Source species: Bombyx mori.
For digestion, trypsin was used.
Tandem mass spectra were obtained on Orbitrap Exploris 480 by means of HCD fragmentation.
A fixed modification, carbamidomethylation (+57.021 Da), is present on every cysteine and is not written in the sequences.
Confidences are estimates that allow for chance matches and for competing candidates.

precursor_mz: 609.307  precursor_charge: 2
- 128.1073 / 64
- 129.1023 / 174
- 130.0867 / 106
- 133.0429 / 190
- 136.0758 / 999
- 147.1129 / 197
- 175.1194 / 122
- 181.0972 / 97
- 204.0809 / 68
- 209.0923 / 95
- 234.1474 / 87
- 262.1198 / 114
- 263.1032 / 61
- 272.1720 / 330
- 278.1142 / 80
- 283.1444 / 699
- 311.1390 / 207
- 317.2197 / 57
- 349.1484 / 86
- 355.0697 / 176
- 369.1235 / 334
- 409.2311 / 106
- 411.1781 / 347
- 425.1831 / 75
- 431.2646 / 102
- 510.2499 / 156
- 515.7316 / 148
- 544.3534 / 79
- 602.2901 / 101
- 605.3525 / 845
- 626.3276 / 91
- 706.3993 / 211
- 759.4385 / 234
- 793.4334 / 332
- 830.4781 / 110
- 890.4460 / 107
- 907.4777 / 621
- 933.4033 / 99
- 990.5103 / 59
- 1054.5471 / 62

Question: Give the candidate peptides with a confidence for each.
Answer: YFNSTPVHPR [0.99]

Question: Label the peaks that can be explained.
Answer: 136.0758 [imm. Y], 605.3525 [y5], 283.1444 [a2], 907.4777 [y8], 793.4334 [y7], 272.1720 [y2], 706.3993 [y6], 311.1390 [b2], 175.1194 [y1], 262.1198 [internal FN], 890.4460 [y8-NH3], 409.2311 [y3], 349.1484 [internal FNS], 425.1831 [b3], 1054.5471 [y9]

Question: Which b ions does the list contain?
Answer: b2 and b3.

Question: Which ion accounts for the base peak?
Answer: Peak at m/z 136.0758, assigned imm. Y: the immonium ion of tyrosine.